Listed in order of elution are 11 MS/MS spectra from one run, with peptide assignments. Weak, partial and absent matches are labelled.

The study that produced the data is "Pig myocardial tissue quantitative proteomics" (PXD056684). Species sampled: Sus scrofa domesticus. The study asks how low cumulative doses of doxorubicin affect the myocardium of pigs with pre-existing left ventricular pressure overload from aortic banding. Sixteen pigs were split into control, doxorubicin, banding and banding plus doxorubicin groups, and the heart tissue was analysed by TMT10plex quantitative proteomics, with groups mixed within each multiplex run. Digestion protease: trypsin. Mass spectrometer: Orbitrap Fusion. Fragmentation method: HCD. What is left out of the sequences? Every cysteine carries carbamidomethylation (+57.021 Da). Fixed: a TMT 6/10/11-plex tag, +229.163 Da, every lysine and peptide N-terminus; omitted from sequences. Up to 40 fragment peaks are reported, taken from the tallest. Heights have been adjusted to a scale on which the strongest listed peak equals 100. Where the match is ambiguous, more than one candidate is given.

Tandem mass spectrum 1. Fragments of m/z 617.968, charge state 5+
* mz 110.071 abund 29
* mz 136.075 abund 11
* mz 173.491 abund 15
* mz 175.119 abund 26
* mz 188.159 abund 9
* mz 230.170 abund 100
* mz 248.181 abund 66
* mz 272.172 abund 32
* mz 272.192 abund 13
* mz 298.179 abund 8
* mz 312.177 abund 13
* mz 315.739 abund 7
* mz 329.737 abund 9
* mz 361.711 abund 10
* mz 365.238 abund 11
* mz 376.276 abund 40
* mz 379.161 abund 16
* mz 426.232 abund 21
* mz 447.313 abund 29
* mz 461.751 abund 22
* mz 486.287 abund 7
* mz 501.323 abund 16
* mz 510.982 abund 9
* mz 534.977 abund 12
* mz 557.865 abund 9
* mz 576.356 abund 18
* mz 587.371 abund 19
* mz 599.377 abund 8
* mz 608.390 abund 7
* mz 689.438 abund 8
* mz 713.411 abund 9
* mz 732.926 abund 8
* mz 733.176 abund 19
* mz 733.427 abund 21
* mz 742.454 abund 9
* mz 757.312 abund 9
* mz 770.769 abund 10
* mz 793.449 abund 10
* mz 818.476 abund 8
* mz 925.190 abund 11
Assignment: AKPVWYAGRDPAAAPATGNKK (prob. 0.60)
Fragment matches:
imm(Y) 136.075
cleaved tag 230.170
b2++ 329.737
y1 376.276
b10+++ 534.977
y7++ 587.371
y11++ 742.454
b10-NH3++ 793.449

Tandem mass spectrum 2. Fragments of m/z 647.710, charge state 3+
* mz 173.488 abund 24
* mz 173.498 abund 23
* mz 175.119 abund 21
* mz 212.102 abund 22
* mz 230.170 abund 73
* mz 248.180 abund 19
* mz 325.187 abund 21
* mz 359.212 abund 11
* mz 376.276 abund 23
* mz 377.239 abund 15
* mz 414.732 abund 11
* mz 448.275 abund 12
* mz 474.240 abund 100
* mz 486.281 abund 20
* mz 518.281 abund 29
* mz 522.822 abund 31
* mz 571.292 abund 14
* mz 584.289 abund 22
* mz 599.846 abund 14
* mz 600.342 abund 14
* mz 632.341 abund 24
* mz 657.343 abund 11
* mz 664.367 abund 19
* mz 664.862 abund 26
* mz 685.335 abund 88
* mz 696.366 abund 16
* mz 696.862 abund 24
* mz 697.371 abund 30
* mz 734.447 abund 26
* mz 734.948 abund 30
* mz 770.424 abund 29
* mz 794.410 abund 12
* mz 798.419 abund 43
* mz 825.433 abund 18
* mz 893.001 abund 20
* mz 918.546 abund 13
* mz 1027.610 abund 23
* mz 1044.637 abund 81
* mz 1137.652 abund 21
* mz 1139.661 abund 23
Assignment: EDPNLVPSITNKR (prob. 0.99)
Fragment matches:
y1 175.119
cleaved tag 230.170
PNL internal 325.187
b1 359.212
b2 474.240
y7++ 522.822
b3 571.292
a4 657.343
b4 685.335
y11++ 734.447
y11++ isotope 734.948
a5 770.424
b5 798.419
y7-NH3 1027.610
y7 1044.637

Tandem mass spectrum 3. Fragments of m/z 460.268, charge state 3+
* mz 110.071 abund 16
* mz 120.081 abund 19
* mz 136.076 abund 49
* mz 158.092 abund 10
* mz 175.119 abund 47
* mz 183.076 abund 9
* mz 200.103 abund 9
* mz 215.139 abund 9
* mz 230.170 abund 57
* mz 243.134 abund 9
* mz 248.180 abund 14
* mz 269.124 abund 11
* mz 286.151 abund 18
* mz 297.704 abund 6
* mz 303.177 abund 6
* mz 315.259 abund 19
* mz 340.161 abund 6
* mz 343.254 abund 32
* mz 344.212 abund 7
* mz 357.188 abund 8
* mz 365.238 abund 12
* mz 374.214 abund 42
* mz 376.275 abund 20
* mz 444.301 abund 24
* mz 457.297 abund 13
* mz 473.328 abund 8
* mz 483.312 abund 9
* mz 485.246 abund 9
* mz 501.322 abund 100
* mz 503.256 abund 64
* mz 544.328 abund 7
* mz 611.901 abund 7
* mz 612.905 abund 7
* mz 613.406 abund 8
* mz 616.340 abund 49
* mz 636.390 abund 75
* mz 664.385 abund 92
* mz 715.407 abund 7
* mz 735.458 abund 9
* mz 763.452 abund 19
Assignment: ITGYVIEAQR (prob. 0.99)
Fragment matches:
imm(Y) 136.076
y1-NH3 158.092
y1 175.119
AQ internal 200.103
IE-CO internal 215.139
cleaved tag 230.170
IE internal 243.134
y2-NH3 286.151
y2 303.177
a1 315.259
b1 343.254
y3-NH3 357.188
y3 374.214
b2 444.301
a3 473.328
b3-H2O 483.312
y4-H2O 485.246
b3 501.322
y4 503.256
y5 616.340
a4 636.390
b4 664.385
y6 715.407
a5 735.458
b5 763.452

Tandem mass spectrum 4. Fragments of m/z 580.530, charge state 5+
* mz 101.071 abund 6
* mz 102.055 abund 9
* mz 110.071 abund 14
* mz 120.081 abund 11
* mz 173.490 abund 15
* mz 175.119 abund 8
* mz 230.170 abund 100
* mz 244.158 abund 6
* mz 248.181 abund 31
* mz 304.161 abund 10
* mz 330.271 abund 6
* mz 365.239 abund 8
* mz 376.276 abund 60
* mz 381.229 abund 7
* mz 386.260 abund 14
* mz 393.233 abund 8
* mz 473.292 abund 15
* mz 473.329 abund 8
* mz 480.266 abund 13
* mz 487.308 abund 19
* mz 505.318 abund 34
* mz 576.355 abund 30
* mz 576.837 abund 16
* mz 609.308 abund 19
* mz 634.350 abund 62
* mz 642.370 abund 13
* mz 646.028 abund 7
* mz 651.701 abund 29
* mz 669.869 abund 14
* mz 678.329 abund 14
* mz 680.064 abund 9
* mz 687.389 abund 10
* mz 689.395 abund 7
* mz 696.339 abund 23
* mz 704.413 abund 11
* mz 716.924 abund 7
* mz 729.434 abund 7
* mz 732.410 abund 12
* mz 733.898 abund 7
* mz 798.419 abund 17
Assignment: YSESVKDAQEKLEQAEK (prob. 0.99)
Fragment matches:
imm(Q) 101.071
imm(E) 102.055
cleaved tag 230.170
y2-H2O++ 244.158
a1 365.239
y1 376.276
b1 393.233
KD internal 473.292
b2 480.266
y2-H2O 487.308
y2 505.318
y3 576.355
b6++ 576.837
b3 609.308
b7++ 634.350
b11+++ 651.701
b8++ 669.869
b4-H2O 678.329
y4-NH3 687.389
b12+++ 689.395
b4 696.339
y4 704.413
y8++ 716.924
EKLE internal 729.434
b13+++ 732.410
b9++ 733.898
b10++ 798.419

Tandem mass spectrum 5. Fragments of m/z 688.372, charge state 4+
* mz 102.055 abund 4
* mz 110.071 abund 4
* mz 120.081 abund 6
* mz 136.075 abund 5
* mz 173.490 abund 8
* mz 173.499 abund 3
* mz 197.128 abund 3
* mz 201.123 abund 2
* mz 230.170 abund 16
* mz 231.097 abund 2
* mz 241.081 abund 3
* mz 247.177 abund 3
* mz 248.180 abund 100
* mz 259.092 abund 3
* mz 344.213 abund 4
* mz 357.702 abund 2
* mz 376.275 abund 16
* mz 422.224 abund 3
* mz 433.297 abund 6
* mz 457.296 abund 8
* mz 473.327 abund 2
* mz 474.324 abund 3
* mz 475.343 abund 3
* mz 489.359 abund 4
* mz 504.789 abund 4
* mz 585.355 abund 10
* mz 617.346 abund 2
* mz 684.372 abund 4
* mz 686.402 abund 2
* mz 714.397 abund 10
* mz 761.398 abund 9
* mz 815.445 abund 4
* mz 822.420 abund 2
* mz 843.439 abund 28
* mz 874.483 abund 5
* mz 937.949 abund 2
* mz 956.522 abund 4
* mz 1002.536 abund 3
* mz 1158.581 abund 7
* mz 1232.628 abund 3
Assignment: CRAPEVSQHVYQAYETILK (prob. 0.90)
Fragment matches:
imm(E) 102.055
imm(H) 110.071
imm(Y) 136.075
cleaved tag 230.170
b4++ 357.702
y1 376.275
b5++ 422.224
y2 489.359
b3 617.346
a4 686.402
b4 714.397
a5 815.445
b5 843.439

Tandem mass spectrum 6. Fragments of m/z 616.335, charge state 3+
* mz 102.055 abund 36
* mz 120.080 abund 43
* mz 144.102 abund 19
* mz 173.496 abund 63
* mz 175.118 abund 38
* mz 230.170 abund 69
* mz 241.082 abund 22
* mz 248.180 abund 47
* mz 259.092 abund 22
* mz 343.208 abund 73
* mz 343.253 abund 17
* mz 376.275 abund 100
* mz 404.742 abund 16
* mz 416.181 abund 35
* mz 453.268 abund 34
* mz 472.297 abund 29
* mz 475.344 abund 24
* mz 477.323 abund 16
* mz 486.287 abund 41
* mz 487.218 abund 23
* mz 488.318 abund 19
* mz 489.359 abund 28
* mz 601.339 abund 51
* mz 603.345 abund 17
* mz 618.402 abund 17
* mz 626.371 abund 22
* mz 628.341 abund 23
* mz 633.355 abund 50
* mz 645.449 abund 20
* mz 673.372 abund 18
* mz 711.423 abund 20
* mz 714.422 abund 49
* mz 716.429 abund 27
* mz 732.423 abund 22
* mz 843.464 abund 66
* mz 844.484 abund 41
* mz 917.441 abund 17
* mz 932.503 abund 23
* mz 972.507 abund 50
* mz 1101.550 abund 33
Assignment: GLGTDEDTIIDIVTR (prob. 0.90)
Fragment matches:
imm(E) 102.055
y1 175.118
cleaved tag 230.170
y4 488.318
y5 603.345
b5 673.372
y6 716.429
b7 917.441

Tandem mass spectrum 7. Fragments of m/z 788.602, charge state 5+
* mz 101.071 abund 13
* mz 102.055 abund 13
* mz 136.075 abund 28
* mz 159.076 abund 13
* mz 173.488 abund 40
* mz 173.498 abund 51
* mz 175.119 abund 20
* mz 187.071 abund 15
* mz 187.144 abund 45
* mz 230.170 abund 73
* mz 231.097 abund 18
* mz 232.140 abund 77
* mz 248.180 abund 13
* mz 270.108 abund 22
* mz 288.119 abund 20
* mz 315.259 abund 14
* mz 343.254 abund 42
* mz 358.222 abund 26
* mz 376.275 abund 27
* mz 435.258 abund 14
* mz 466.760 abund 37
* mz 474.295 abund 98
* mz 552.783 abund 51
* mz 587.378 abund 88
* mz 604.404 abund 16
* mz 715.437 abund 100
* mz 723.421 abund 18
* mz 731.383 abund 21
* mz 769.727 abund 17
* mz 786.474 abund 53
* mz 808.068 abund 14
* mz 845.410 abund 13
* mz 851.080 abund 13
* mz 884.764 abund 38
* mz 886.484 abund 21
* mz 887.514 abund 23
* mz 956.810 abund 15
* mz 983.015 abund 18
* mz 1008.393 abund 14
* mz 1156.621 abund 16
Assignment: IMLQATGETITEDDIEELMKDGDKNNDGR (prob. 0.99)
Fragment matches:
imm(Q) 101.071
imm(E) 102.055
TG internal 159.076
y1 175.119
GE internal 187.071
cleaved tag 230.170
ET internal 231.097
y2 232.140
TGE-H2O internal 270.108
TGE internal 288.119
a1 315.259
b1 343.254
y6++ 466.760
b2 474.295
y8++ 552.783
b3 587.378
b4 715.437
y15+++ 731.383
y16+++ 769.727
b5 786.474
y17+++ 808.068
y18+++ 851.080
y19+++ 884.764
b6 887.514
b9-H2O 1156.621

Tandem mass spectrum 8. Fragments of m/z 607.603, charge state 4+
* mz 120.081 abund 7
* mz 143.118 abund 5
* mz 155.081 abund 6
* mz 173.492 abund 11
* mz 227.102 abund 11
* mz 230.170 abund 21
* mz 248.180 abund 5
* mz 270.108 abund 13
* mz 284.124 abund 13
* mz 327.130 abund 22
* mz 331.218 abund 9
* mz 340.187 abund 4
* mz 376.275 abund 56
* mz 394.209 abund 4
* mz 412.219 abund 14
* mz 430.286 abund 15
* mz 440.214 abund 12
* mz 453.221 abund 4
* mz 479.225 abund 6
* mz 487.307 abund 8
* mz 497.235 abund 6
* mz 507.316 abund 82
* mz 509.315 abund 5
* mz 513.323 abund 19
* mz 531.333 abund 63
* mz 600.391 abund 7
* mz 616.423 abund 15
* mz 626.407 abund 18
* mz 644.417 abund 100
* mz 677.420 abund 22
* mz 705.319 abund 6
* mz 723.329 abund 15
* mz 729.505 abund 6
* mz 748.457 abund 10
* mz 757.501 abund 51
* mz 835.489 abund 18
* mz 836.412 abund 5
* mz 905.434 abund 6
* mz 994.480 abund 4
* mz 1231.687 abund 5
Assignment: TVTLIPGDGIGPEISAAVMK (prob. 0.99)
Fragment matches:
PG internal 155.081
PE internal 227.102
cleaved tag 230.170
PGD internal 270.108
GPE internal 284.124
PGDG internal 327.130
b1 331.218
PEI internal 340.187
y1 376.275
b2 430.286
PGDGI internal 440.214
PGDGIG internal 497.235
y2 507.316
b3-H2O 513.323
b3 531.333
a4 616.423
b4-H2O 626.407
b4 644.417
y4 677.420
a5 729.505
y5 748.457
b5 757.501
y6 835.489
y10 1231.687

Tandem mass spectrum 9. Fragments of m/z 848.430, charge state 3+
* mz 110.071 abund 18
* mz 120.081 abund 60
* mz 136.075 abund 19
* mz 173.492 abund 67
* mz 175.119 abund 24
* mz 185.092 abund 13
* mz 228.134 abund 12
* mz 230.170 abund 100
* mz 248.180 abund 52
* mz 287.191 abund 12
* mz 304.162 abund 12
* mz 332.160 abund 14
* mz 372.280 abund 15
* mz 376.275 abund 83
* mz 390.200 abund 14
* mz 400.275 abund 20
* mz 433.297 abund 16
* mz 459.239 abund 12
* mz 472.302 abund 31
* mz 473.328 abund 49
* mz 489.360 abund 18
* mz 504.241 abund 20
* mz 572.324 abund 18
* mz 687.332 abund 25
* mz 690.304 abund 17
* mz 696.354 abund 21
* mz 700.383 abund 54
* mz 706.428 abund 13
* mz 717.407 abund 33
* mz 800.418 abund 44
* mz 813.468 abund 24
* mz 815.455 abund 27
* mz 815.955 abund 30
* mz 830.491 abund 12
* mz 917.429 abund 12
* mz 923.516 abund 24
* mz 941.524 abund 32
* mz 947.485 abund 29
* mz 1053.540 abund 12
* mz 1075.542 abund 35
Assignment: NDLQLQVQAESENLLDAEER (prob. 0.90)
Fragment matches:
y1 175.119
cleaved tag 230.170
y2 304.162
b2 459.239
y4 504.241
b3 572.324
b4 700.383
b5 813.468
b6-H2O 923.516
b6 941.524

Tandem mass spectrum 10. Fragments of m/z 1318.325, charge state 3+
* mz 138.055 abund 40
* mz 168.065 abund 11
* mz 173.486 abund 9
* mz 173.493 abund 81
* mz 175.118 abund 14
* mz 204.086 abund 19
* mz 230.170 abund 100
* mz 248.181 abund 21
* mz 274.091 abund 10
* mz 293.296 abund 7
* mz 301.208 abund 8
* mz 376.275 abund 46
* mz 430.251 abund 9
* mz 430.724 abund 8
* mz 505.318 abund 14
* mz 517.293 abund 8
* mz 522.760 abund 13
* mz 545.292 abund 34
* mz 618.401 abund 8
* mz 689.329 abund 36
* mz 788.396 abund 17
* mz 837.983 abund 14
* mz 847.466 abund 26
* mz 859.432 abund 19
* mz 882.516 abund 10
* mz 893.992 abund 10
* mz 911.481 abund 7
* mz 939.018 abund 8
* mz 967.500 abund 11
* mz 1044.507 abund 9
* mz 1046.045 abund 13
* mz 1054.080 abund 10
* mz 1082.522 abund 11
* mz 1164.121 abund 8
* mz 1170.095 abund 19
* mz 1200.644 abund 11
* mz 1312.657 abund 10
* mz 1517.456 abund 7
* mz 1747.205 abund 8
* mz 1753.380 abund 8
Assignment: AEGSDVANAVLDGADCIMLSGETAKGDYPLEAVR (prob. 0.90)
Fragment matches:
y1 175.118
cleaved tag 230.170
b1 301.208
b2 430.251
b5 689.329
b6 788.396
y7 847.466
b7 859.432
y15++ 911.481
b9 1044.507
y19++ 1170.095
prec-NH3+++ 1312.657

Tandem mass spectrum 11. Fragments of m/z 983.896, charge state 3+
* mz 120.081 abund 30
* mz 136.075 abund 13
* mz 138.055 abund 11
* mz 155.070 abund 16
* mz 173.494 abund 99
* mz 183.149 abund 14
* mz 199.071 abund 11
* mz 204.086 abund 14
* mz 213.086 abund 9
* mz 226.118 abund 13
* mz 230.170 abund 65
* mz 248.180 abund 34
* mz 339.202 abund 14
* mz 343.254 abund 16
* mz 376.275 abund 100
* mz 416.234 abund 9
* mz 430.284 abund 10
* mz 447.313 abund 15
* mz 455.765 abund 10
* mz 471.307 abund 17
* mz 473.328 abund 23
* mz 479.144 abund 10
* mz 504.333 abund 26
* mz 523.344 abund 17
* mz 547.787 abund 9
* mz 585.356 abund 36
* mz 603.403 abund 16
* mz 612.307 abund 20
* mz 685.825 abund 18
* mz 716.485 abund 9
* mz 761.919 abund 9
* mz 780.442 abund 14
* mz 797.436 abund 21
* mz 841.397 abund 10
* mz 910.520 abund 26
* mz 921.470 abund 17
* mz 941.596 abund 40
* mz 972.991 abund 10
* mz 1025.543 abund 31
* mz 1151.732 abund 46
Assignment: LQNPDLDSEM(ox)LLALPLPQLVQK (prob. 0.99)
Fragment matches:
PD internal 213.086
PQ internal 226.118
cleaved tag 230.170
LPQ internal 339.202
b1 343.254
y1 376.275
b2 471.307
DSEM(ox) internal 479.144
y2 504.333
b3 585.356
y3 603.403
y4 716.485
b5 797.436
b6 910.520
y6 941.596
b7 1025.543
y8 1151.732